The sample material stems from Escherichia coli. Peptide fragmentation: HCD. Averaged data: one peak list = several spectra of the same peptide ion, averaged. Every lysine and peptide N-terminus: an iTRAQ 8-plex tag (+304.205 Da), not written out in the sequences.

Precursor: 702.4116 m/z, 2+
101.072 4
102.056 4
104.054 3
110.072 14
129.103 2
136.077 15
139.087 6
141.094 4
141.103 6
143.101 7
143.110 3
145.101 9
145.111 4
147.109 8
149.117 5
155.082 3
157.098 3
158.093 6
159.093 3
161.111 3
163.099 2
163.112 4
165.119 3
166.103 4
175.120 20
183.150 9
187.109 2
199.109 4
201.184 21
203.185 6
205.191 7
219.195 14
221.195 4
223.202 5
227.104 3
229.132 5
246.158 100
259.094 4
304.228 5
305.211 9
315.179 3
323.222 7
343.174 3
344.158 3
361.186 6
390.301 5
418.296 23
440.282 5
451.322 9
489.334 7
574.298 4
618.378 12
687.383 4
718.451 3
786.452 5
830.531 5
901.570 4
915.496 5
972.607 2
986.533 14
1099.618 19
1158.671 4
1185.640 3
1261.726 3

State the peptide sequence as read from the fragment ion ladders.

Precursor neutral mass is 1402.809 Da (m/z 702.4116, charge state 2+).

y series, C-terminal end first, starting from the mass of water plus a proton (19.018):
y1 175.120: +156.102 = R
y2 246.158: +71.038 = A
y3 361.186: +115.028 = possibly D
y? 574.298: +213.112 = a gap that could be G + R, or N + V
y? 687.383: +113.085 = L/I
y? 786.452: +99.069 = V
y? 915.496: +129.044 = E
y? 986.533: +71.037 = A
Interval from the last y ion to the full peptide (MH+): 417.28 = L/I with the terminal +304.21

b series, N-terminal end first, starting from the mass of a proton (1.007):
b1 418.296: +417.289 = L/I with the terminal +304.21
b2 489.334: +71.038 = A
b3 618.378: +129.044 = E
b5 830.531: +212.153 = a gap that could be L/I + V
b6 901.570: +71.039 = A
b7 972.607: +71.037 = A
b? 1158.671: +186.064 = a gap that could be W, or A + D, or E + G
Going from the last b ion to the whole peptide (MH+ minus water): 227.13 = a gap that could be A + R, or L/I + N, or Q + V

b 972.607 plus y 361.186 differs from the neutral mass plus two protons by 71.03 = A

Sequence with mass gaps: LAEVLAAA[115.028]AR. Leu and Ile weigh the same, so both are written L.

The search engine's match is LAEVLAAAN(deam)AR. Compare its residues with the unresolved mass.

The gap of 115.028 is N(deam), calculated 115.027.
Its calculated mass is 1402.809 Da, and the precursor gives 1402.809.

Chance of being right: 99%
Labelled peaks:
246.158,y2
418.296,b1
175.120,y1
986.533,y10
618.378,b3
305.211,intact tag
489.334,b2
361.186,y3
158.093,y1-17
830.531,b5
915.496,y9
229.132,y2-17
390.301,a1
786.452,y8
687.383,y7
102.056,immonium E
1158.671,b9
574.298,y6
901.570,b6
344.158,y3-17
343.174,y3-18
972.607,b7